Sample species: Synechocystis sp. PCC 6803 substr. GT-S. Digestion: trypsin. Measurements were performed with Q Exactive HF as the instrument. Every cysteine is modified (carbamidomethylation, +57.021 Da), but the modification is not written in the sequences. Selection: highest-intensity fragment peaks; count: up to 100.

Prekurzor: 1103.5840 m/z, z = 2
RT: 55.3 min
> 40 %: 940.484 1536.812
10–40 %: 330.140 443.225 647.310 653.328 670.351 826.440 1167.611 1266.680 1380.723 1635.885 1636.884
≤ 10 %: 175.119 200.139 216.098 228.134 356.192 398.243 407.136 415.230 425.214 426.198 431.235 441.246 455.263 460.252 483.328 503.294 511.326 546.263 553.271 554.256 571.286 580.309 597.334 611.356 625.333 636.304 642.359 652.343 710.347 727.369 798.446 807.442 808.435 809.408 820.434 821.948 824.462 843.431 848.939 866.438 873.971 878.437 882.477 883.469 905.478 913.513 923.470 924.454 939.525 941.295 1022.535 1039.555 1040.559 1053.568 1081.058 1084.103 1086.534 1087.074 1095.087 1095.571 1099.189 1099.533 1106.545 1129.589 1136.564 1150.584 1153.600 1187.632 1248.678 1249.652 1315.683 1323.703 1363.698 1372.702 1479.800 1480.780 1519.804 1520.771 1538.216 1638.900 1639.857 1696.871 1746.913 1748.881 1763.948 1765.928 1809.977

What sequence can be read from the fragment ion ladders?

The precursor, m/z 1103.5840 with charge state 2+, has neutral mass 2205.153 Da.

y ions: C-terminus first, starting mass water plus a proton (19.018):
y1 175.119: +156.101 = R
y3 431.235: +256.116 = tentatively Q + Q
y4 546.263: +115.028 = D
y5 647.310: +101.047 = T
y7 843.431: +196.121 = a gap (could be P + V, in either order)
y9 1053.568: +210.137 = a gap (could be L/I + P, in either order)
y10 1167.611: +114.043 = N
y 1323.703: +156.092 = a gap (could be R, or G + V, in either order)
y 1380.723: +57.020 = G
y 1479.800: +99.077 = V
y 1536.812: +57.012 = G
y 1635.885: +99.073 = V
y 1763.948: +128.063 = Q
From the last y ion to the whole peptide (MH+): 442.21 = residues left unassigned

b-ion series, N-terminus onward, starting at 1.007 (a proton):
b2 216.098: +215.091 = a gap (could be N + T, or Q + S, in either order)
b3 330.140: +114.042 = N
b4 443.225: +113.085 = L/I
b5 571.286: +128.061 = Q
b6 670.351: +99.065 = V
b7 727.369: +57.018 = G
b8 826.440: +99.071 = V
b9 883.469: +57.029 = G
b10 940.484: +57.015 = G
b11 1039.555: +99.071 = V
b12 1153.600: +114.045 = N
b13 1266.680: +113.080 = L/I

Between the cleavages of b 1266.680 and y 843.431, by the precursor mass: 97.06 = P

What the steps support is [215.091]NLQVGVGGVNLP[196.121]TD[256.116]R; they leave the rest open. I and L are not distinguished.

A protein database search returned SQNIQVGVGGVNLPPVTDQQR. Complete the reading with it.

- SQ: calculated 215.091, observed 215.091
- PV: calculated 196.121, observed 196.121
- QQ: calculated 256.117, observed 256.116
The whole peptide comes to 2205.150 Da, against 2205.153 measured.

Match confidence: 0.99
Fragment annotation: 175.119 y1; 200.139 internal NI-CO; 216.098 b2; 228.134 internal NI; 330.140 b3; 356.192 internal QNI; 398.243 internal IQVG; 415.230 a4; 425.214 b4-H2O; 426.198 b4-NH3; 431.235 y3; 443.225 b4; 455.263 internal NIQV; 546.263 y4; 553.271 b5-H2O; 554.256 b5-NH3; 571.286 b5; 625.333 y11-NH3(2+); 642.359 a6; 647.310 y5; 652.343 b6-H2O; 653.328 b6-NH3; 670.351 b6; 710.347 b7-NH3; 727.369 b7; 798.446 a8; 808.435 b8-H2O; 809.408 b8-NH3; 826.440 b8; 843.431 y7; 866.438 b9-NH3; 882.477 y17(2+); 883.469 b9; 940.484 b10; 1022.535 b11-NH3; 1039.555 b11; 1040.559 b11+i; 1053.568 y9; 1136.564 b12-NH3; 1150.584 y10-NH3; 1153.600 b12; 1167.611 y10; 1248.678 b13-H2O; 1249.652 b13-NH3; 1266.680 b13; 1323.703 y12; 1363.698 y13-NH3; 1380.723 y13; 1479.800 y14; 1536.812 y15; 1635.885 y16; 1636.884 y16+i; 1746.913 y17-NH3; 1763.948 y17